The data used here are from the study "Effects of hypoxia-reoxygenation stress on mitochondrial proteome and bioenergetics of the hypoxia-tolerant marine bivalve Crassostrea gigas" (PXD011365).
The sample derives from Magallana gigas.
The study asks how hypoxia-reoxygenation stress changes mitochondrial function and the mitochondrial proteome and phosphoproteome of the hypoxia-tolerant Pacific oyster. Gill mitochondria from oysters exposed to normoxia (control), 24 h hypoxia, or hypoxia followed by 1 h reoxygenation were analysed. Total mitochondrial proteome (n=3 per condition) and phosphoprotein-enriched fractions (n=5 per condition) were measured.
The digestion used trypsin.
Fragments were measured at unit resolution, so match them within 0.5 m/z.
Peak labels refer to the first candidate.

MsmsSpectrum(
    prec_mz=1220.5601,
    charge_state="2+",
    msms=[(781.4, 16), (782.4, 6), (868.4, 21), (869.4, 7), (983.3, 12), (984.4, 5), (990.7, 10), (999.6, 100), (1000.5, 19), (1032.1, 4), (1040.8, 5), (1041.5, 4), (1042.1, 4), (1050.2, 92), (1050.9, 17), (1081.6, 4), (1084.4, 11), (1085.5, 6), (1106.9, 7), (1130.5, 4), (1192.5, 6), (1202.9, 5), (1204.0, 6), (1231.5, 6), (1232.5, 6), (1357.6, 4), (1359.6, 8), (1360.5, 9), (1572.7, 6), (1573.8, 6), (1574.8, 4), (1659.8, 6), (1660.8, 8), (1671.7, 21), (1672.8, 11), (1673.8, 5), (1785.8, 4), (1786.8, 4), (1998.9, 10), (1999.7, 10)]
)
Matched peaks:
  781.4 y7+
  868.4 y8+
  983.3 y9+
  1084.4 y10+
  1231.5 y11+
  1359.6 y12+
  1671.7 y15+
  1785.8 y16+
  999.6 y18++
  1050.2 y19++
  1081.6 b10+
  1572.7 b14+
  1659.8 b15+
  990.7 y18-H2O++
  1192.5 b11-NH3+
  782.4 y7+ isotope
  869.4 y8+ isotope
  984.4 y9+ isotope
  1085.5 y10+ isotope
  1232.5 y11+ isotope
  1573.8 b14+ isotope
  1672.8 y15+ isotope
  1786.8 y16+ isotope
Call: DLITPDNPSQQFTDSPSSEFSK
Conf.: near certain
Lower-ranked matches: none found
Elemental formula: C105H158N26O41
Explained intensity: 75%
Order not fixed by the main ion series: D1-I3, P5-D6, P8-Q10, P16-K22